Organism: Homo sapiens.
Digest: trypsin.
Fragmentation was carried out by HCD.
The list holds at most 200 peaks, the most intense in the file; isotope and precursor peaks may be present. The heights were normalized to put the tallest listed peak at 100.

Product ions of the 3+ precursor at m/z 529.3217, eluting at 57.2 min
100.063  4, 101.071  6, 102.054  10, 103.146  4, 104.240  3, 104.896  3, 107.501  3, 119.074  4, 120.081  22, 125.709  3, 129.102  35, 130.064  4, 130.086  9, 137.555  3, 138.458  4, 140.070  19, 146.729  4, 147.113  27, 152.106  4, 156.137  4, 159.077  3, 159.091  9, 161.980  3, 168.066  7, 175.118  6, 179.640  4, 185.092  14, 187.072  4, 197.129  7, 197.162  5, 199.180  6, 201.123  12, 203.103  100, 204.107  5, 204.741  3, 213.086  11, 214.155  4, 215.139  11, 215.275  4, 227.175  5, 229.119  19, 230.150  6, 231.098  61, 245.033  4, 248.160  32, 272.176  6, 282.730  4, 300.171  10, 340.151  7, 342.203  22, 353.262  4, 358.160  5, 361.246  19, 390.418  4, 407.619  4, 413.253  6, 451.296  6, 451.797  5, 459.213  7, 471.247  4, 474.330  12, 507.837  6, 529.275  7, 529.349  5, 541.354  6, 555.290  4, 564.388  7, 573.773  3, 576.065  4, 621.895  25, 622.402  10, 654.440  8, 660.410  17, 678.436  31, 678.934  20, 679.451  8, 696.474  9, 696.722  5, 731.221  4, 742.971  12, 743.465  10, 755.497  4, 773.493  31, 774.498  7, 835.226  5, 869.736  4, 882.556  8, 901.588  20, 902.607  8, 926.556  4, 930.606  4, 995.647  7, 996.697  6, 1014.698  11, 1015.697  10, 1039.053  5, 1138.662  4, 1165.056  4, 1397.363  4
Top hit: TELDILKLWILTK
Est. probability: 99%
Chemical formula: C76H128N16O20
Mass error: -3.7 ppm
Share of listed intensity explained: 66%
From protein: Lysophospholipase-like protein 1 (LYPLAL1, Q5VWZ2)
Residues: 216-228
Peak labels:
m/z 102.054: immonium E
m/z 129.102: y1-H2O
m/z 130.086: y1-NH3
m/z 147.113: y1
m/z 159.091: immonium W
m/z 197.129: LT-H2O internal
m/z 199.180: IL-CO internal
m/z 201.123: LD-CO internal
m/z 203.103: a2
m/z 204.107: a2 isotope
m/z 213.086: b2-H2O
m/z 215.139: LT internal
m/z 227.175: IL internal
m/z 229.119: LD internal
m/z 230.150: y2-H2O
m/z 231.098: b2
m/z 248.160: y2
m/z 272.176: LW-CO internal
m/z 300.171: LW internal
m/z 340.151: ELD-H2O internal
m/z 342.203: LDI internal
m/z 358.160: ELD internal
m/z 361.246: y3
m/z 413.253: LWI internal
m/z 451.296: y7++
m/z 451.797: y7++ isotope
m/z 459.213: b4
m/z 471.247: ELDI internal
m/z 474.330: y4
m/z 507.837: y8++
m/z 541.354: LKLW internal
m/z 564.388: y9++
m/z 621.895: y10++
m/z 622.402: y10++ isotope
m/z 660.410: y5
m/z 678.436: y11++
m/z 678.934: y11++ isotope
m/z 773.493: y6
m/z 774.498: y6 isotope
m/z 901.588: y7
m/z 926.556: b8